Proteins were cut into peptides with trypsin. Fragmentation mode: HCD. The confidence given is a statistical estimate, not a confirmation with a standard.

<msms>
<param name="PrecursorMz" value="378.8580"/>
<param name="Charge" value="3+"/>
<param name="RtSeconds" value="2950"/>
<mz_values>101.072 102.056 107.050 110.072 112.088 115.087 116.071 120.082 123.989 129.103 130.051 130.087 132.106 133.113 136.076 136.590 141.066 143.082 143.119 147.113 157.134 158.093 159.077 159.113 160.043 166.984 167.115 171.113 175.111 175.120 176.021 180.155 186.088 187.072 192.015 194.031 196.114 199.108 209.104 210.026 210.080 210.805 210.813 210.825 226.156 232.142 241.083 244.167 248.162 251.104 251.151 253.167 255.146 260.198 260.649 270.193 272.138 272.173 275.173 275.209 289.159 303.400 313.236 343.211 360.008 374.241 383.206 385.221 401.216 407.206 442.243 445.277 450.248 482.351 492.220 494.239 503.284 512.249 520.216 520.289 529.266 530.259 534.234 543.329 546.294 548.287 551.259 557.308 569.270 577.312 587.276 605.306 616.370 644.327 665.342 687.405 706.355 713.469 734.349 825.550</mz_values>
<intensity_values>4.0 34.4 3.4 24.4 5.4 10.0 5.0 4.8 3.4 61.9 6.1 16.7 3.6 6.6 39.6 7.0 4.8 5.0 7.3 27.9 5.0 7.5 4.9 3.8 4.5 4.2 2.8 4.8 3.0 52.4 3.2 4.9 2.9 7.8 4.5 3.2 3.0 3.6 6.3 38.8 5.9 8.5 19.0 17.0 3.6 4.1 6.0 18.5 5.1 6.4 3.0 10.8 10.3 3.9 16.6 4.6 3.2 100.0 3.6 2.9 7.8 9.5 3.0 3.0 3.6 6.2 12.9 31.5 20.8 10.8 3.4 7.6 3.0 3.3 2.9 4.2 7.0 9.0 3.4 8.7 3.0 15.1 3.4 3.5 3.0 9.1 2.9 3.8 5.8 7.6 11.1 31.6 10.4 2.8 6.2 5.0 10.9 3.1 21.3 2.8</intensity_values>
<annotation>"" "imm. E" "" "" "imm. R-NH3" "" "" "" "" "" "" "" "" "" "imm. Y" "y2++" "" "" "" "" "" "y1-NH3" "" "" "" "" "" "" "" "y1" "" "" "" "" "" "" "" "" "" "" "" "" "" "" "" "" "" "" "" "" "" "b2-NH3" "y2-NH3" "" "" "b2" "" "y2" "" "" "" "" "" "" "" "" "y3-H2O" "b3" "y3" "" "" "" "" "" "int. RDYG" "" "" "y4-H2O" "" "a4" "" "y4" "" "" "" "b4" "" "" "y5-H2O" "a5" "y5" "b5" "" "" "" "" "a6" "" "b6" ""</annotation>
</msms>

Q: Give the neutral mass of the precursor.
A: (m/z − 1.00728) × 3 = 1133.552 Da.

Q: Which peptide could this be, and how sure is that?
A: LRDYGEEPR
Certainty: 99%

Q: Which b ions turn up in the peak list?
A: b2, b3, b4, b5 and b6.

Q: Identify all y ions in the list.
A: y1, y2, y3, y4 and y5.

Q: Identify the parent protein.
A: serine--tRNA ligase (SerRS-m, Q9VF85), residues 93 to 101.